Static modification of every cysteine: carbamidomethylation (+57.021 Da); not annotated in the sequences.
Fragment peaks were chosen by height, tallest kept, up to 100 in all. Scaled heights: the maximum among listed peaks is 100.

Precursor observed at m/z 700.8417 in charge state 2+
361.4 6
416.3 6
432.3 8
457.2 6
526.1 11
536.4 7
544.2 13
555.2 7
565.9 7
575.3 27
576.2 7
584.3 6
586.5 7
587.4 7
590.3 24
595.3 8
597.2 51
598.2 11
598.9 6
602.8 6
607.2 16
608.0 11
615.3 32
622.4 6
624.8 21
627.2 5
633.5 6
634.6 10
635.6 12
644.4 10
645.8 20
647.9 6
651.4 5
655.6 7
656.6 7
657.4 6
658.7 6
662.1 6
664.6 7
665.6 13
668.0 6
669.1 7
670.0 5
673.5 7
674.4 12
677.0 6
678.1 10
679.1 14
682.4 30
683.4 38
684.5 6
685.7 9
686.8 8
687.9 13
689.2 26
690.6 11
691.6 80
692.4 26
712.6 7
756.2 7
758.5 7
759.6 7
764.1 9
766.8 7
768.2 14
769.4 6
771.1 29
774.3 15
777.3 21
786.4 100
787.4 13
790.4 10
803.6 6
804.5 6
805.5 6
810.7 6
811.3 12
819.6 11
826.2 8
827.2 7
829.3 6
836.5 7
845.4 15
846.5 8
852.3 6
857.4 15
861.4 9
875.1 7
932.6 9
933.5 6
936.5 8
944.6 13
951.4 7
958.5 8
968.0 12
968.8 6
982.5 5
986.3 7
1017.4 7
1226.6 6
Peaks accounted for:
- 432.3: y4
- 590.3: y6
- 786.4: y8
- 857.4: y9
- 944.6: y10
- 644.4: y13++
- 457.2: b4
- 544.2: b5
- 615.3: b6
- 811.3: b8
- 1226.6: b13
- 526.1: b5-H2O
- 597.2: b6-H2O
- 951.4: b10-H2O
- 691.6: parent-H2O++
- 787.4: y8 M+1
Sequence: [Acetyl]-ANDNSAPVSASGLR - secure
Modifications: acetylation on the N-terminus; Theoretical neutral mass: 1399.6692 Da; Precursor error: -0.2 ppm; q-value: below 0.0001; Observed mass: 1399.669 Da

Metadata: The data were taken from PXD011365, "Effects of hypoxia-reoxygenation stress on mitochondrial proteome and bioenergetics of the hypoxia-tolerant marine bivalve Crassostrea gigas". Organism of origin: Magallana gigas. The proteins had been digested by trypsin. Low-resolution MS/MS; allow 0.5 m/z on fragment masses.